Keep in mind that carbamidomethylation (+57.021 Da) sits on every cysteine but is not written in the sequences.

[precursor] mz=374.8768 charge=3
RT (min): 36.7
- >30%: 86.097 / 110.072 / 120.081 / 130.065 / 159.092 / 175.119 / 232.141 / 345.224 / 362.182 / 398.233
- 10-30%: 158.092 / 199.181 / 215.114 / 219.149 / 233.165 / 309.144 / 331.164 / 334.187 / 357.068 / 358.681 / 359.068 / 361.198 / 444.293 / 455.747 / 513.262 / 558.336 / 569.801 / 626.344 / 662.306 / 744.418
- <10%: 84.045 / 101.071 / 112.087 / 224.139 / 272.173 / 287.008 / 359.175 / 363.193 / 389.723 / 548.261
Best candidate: QLHWNVIGR
Est. probability: 99%
Modifications: none
Bond coverage: 6 of 8
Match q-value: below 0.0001
From protein: Ferritin/DPS domain-containing protein (FRAAL5730, Q0RDV4)
Residues: 36-44
Taxon: Frankia alni
What each peak is: imm Q-NH3 84.045, imm L/I 86.097, a1+ 101.071, imm H 110.072, imm R-NH3 112.087, y1-NH3+ 158.092, imm W 159.092, y1+ 175.119, y2-NH3+ 215.114, b2-H2O+ 224.139, y2+ 232.141, b5-H2O++ 331.164, y3+ 345.224, b3-H2O+ 361.198, b3-NH3+ 362.182, y4+ 444.293, b4-NH3+ 548.261, y5+ 558.336, b5-NH3+ 662.306, y6+ 744.418

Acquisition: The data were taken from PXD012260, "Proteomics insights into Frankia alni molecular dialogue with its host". Material from Frankia alni ACN14a was analysed. Digestion was done with trypsin. Instrument: Q Exactive.